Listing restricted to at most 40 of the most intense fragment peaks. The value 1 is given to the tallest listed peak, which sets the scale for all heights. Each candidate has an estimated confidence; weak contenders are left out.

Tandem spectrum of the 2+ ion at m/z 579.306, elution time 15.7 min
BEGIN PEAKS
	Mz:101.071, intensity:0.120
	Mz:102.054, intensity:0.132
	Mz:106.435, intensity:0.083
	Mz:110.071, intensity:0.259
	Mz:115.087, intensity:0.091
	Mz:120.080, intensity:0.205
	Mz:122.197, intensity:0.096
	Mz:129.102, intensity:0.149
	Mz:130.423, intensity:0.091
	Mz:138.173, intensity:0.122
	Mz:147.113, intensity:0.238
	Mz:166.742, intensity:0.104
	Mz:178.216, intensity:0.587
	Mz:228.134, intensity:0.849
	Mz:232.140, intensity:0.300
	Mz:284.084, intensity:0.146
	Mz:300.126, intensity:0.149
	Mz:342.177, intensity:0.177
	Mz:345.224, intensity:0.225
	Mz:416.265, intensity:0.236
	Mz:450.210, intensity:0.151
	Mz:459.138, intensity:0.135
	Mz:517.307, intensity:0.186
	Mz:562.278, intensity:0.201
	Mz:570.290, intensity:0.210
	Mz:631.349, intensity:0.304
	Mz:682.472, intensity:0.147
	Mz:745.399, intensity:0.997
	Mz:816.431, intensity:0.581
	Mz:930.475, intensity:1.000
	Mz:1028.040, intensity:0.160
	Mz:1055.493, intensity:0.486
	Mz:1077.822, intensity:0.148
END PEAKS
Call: INNANNTALGR, probability 99%
PTMs: none
Formula: C46H80N18O17
Monoisotopic mass: 1156.5949 Da
Backbone bonds with an ion: 8 of 10
Cleavage: one end was not made by the enzyme
Stretches of unproven order: I1-N2, G10-R11
Identified fragments: {"228.134": "b2+", "232.140": "y2+", "300.126": "internal NNA", "342.177": "b3+", "345.224": "y3+", "416.265": "y4+", "517.307": "y5+", "631.349": "y6+", "745.399": "y7+", "816.431": "y8+", "930.475": "y9+"}

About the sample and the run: Sample conditions: run type: standard; material: synthetic tryptic peptide pool. The fragmentation method was HCD, and the measurements were made on Orbitrap Fusion ETD. These are synthetic peptides, not a digest.